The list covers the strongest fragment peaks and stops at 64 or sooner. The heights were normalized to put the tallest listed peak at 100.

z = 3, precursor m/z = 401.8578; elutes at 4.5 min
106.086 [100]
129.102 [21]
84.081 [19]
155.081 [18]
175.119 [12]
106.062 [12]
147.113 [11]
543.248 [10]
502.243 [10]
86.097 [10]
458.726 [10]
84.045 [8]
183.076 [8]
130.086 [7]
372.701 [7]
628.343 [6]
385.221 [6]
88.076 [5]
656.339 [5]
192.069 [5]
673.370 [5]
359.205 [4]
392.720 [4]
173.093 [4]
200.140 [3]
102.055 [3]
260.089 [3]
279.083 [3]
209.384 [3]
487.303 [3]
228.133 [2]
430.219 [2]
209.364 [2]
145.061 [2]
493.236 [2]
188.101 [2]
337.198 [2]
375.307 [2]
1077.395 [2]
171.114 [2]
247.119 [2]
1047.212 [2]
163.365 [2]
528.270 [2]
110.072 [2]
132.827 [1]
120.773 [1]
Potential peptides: {"EASGDAGEKSPR": "very high"}
Modified residues: none; Intensity explained: 30%; Cleavages seen: 8 of 11; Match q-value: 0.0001; Protein: Nucleolar RNA helicase 2 (Ddx21, Q9JIK5); Protein positions: 209-220; Precursor neutral mass: 1202.552 Da
Annotation:
m/z 84.05: imm(E-H2O)
m/z 84.08: imm(K-NH3)
m/z 102.06: a1
m/z 173.09: a2
m/z 175.12: y1
m/z 183.08: b2-H2O
m/z 260.09: int. SGD
m/z 359.21: y3
m/z 372.70: y7++
m/z 430.22: y8++
m/z 458.73: y9++
m/z 487.30: y4
m/z 493.24: y10-H2O++
m/z 502.24: y10++
m/z 656.34: y6-NH3
m/z 673.37: y6

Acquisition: Sample origin: Mus musculus. Recorded for this sample: strain: NIH-3T3; material: fibroblast cells; treatment: retroviral transduction of ARHGAP36-LAP; time: 24 hours after transduction; medium: DMEM with 10% calf serum; extract: LAP tandem affinity purification (anti-GFP and S-protein beads), on-bead digest. Proteins were cut into peptides with trypsin.